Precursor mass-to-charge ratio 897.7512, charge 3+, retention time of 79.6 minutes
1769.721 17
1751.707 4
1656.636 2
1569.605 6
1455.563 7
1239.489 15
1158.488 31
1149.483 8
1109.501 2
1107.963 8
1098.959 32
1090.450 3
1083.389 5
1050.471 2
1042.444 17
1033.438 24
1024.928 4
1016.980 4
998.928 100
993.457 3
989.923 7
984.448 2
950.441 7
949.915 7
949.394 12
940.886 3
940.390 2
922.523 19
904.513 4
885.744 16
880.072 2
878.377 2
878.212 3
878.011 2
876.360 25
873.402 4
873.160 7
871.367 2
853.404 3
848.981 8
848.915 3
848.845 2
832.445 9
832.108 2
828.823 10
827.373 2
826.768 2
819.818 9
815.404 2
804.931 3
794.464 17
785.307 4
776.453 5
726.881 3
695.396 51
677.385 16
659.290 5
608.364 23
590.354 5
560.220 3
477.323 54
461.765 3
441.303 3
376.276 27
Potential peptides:
#1 [Acetyl]-ASTEEVS[Phospho]QERSENSIQVSMTK[TMT6plex] | 0.98
Mass error: +0.3 ppm | Share of listed intensity explained: 86% | Bond coverage: 13 of 20 | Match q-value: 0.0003 | Protein match: Endonuclease ALBA3 (ALBA3, Q8IJX8) | Location: 2-22 | Neutral mass: 2690.232 Da | Stretches of unproven order: A1-E5, S7-E9, S11-E12
Fragment matches:
mz,ion
998.928,b17^2
477.323,y2
695.396,y4
1098.959,b19-H2O^2
1158.488,b20^2
376.276,y1
876.360,b15-H2O^2
1033.438,b18-H2O^2
608.364,y3
922.523,y6
1042.444,b18^2
1769.721,b15
794.464,y5
677.385,y4-H2O
1239.489,b10
949.394,b16^2
828.823,b14^2
819.818,b14-H2O^2
1149.483,b20-H2O^2
1107.963,b19^2
1455.563,b12
989.923,b17-H2O^2
1569.605,b13
659.290,b6
1083.389,b9
590.354,y3-H2O
776.453,y5-H2O
1751.707,b15-H2O
785.307,b13^2
1016.980,y15^2
904.513,y6-H2O
940.886,b16-NH3^2
461.765,y6^2
993.457,b18-H3PO4^2
804.931,y12^2
726.881,y11^2
560.220,b5
1656.636,b14
1109.501,b20-H3PO4^2
940.390,b16-H2O^2

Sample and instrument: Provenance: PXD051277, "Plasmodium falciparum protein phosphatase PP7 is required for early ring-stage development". Biological source: Plasmodium falciparum 3D7. The sample: strain: 3D7 DiCre PP7-HA:loxP; material: schizonts (saponin-lysed parasite pellet); medium: RPMI 1640 with Albumax II in human erythrocytes; extract: SMOAC phosphopeptide enrichment, basic reversed-phase fractionation; tmt channels: vehicle (DMSO) vs rapamycin-induced PP7 disruption, 5 each; fraction: fraction 4. Enzyme used for proteolysis: trypsin. These are CID spectra acquired on Orbitrap Eclipse.